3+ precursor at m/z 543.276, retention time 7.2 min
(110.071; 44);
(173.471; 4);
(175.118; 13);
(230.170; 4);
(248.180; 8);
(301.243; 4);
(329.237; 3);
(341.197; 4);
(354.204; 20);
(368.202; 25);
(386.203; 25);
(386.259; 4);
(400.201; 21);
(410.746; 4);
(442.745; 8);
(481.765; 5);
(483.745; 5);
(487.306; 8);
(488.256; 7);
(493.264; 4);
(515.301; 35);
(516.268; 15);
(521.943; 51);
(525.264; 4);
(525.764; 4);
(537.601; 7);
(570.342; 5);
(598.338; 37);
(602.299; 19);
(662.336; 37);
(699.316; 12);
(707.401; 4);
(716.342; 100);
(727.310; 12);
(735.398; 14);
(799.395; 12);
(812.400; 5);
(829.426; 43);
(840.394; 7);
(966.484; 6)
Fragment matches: 175.12: y1, 488.26: y4, 602.30: y5, 716.34: y6, 829.43: y7, 966.48: y8, 483.75: y8^2+, 329.24: b1, 386.26: b2, 515.30: b3, 662.34: b4, 799.40: b5, 400.20: b5^2+, 699.32: y6-NH3, 812.40: y7-NH3, 598.34: b4-CH4SO, 735.40: b5-CH4SO, 301.24: a1, 487.31: a3, 521.94: precursor-CH4SO^3+, 537.60: precursor-NH3^3+, 110.07: Imm-H, 230.17: whole tag
Top candidate: [TMT6plex]-VGEM[Oxidation]HINNNAQR
How sure: 0.99
Alternative assignments: none found
Molecular formula: C63[13C]4H111N22[15N]O22S
Calculated monoisotopic mass: 1626.8099 Da
Share of listed intensity explained: 76%
Cleavages seen: 9 of 11
Protein match: Uncharacterized protein (CTHT_0001800, G0RZ59)
Residues: 410-421
Protein's organism: Chaetomium thermophilum
Observed mass: 1626.806 Da

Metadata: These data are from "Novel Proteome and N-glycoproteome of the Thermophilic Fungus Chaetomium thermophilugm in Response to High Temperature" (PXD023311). The sample was prepared from Thermochaetoides thermophila. The proteins were cleaved with trypsin. How were the spectra acquired? On Q Exactive Plus, using HCD.